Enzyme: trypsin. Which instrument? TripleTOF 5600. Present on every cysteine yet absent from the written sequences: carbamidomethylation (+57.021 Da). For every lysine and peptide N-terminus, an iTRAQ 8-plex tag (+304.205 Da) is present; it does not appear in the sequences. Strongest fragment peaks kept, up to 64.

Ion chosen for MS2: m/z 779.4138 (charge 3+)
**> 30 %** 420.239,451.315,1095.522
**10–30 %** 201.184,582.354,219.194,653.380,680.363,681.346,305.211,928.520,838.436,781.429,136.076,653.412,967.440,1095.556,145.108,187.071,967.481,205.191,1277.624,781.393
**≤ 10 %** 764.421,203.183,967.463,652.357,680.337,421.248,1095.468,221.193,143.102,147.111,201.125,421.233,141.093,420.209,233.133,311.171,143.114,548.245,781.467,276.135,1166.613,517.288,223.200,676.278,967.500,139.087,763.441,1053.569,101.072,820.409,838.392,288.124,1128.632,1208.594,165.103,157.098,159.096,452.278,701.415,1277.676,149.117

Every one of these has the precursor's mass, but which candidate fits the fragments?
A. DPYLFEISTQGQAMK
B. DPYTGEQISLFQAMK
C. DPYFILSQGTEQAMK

B, i.e. DPYTGEQISLFQAMK. Matched b and y ions by option: 6 for A, 13 for B and 6 for C.

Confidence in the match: secure
Annotation:
136.076 immonium Y
187.071 GE internal
276.135 FQ internal
305.211 cleaved tag
420.239 b1
451.315 y1
517.288 b2
582.354 y2
652.357 a3
680.363 b3
763.441 y4-18
764.421 y4-17
781.393 b4
781.467 y4
820.409 b5-18
838.436 b5
928.520 y5
967.463 b6
1095.522 b7
1128.632 y7
1208.594 b8
1277.624 b9-18